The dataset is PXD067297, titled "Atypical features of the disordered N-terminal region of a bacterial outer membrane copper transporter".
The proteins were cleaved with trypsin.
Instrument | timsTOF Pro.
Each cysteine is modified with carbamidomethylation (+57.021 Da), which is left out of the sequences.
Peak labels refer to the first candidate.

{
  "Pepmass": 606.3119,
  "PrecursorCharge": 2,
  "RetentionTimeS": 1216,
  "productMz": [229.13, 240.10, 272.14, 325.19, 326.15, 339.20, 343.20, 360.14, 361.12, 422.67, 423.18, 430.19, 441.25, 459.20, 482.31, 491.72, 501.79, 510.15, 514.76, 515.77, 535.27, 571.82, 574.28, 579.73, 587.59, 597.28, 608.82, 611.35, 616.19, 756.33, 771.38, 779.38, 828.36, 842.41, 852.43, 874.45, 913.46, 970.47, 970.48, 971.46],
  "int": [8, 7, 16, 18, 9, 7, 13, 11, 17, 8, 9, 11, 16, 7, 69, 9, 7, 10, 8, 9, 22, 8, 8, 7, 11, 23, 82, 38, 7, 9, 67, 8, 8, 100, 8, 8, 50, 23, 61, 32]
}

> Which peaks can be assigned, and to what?
mz,ion
360.14,internal-GAAC
441.25,b6
482.31,y4
535.27,y10++
611.35,y5
771.38,y6
842.41,y7
913.46,y8
970.48,y9

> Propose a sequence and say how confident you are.
AAVGAACEPPIR
Confidence: near certain, 99%
Alternative assignments: none in contention